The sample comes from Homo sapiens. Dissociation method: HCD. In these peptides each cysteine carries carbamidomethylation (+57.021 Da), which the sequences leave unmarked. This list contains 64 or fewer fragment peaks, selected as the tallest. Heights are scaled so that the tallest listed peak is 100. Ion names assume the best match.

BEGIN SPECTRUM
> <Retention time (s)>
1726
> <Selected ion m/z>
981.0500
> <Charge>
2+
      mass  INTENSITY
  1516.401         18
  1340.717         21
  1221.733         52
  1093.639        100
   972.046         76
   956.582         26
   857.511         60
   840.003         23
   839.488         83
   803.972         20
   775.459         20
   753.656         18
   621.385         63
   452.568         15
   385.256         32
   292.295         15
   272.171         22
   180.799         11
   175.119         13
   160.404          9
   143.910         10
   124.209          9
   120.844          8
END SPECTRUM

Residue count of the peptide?
18 residues long.

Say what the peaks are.
175.12  y1 +R
272.17  y2 +P
385.26  y3 +L
621.39  y5 +HV
857.51  y7 +HV
956.58  y8 +V
1093.64  y9 +H
1221.73  y10 +K
775.46  y13++ +QTV
803.97  y14++ +G
839.49  y15++ +A
1340.72  b13
972.05  precursor-H2O++

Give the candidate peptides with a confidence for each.
1. GPEAGQTVKHVHVHVLPR	0.99